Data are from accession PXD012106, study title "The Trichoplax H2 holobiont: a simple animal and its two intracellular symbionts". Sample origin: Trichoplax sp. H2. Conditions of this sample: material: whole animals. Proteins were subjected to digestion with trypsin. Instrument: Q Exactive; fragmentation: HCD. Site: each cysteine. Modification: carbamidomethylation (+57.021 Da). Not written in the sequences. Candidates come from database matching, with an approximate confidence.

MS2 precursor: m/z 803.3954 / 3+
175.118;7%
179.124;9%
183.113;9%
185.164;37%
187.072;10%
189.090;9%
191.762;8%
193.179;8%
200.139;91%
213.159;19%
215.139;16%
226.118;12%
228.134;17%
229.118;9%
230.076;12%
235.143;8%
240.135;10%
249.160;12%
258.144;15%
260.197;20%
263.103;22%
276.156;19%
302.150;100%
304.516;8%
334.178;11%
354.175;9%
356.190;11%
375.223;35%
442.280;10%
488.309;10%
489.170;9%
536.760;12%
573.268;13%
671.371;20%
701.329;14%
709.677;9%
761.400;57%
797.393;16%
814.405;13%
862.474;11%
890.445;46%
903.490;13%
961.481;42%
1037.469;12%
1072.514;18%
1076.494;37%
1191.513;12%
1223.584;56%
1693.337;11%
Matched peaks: 185.164 a(2), 187.072 internal-DA, 213.159 b(2), 229.118 internal-LD, 230.076 internal-DN, 258.144 y(2)-18, 263.103 internal-FD, 276.156 y(2), 375.223 y(3), 488.309 y(4), 573.268 b(5), 701.329 b(6), 761.400 y(7), 797.393 parent-18^3+, 814.405 b(7), 890.445 y(8), 961.481 y(9), 1072.514 b(10), 1076.494 y(10), 1223.584 y(11)
Best hit: VLDNMQIGNSLFDAEGSEIVEK (0.99)
Elemental formula: C103H166N26O38S | Precursor mass error: +2.8 ppm | Share of listed intensity explained: 50% | Backbone bonds with an ion: 13 of 21 | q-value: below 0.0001 | Measured neutral mass: 2407.164 Da | Residues whose order the peaks leave open: V1-L2, D3-M5, G8-S10, G16-E18, E21-K22